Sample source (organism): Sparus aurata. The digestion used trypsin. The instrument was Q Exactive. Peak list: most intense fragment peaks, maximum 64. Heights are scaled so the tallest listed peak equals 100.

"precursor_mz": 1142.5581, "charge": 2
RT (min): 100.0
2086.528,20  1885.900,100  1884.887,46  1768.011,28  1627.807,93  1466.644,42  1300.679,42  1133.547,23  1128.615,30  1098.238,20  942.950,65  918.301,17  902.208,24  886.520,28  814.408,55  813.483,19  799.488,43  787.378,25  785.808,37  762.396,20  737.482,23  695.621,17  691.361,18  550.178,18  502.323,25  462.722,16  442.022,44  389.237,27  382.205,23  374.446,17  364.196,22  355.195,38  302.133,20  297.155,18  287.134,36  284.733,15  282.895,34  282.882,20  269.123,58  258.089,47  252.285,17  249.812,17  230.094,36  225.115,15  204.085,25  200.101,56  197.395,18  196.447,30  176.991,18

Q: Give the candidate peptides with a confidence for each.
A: QASLPC[+57.0215]PTEGDQNSPSLLLEK
Probability correct: 0.99

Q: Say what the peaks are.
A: 389.237: y3; 502.323: y4; 799.488: y7; 886.520: y8; 1128.615: y10; 1300.679: y12; 1627.807: y15; 814.408: y15++; 1884.887: y17; 942.950: y17++; 200.101: b2; 287.134: b3; 269.123: b3-H2O; 382.205: b4-H2O; 1133.547: prec-H2O++; 230.094: int. PC[+57.0215]-CO; 258.089: int. PC[+57.0215]; 1885.900: y17 M+1

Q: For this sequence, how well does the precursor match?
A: We calculate m/z 1142.5599, so the error is -1.6 ppm.

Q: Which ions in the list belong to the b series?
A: b2 and b3.

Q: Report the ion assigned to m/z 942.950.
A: m/z 942.950 is identified as y17++, representing the last 17 residues (PCPTEGDQNSPSLLLEK), charge 2+.

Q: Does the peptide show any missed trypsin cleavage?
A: Zero missed sites.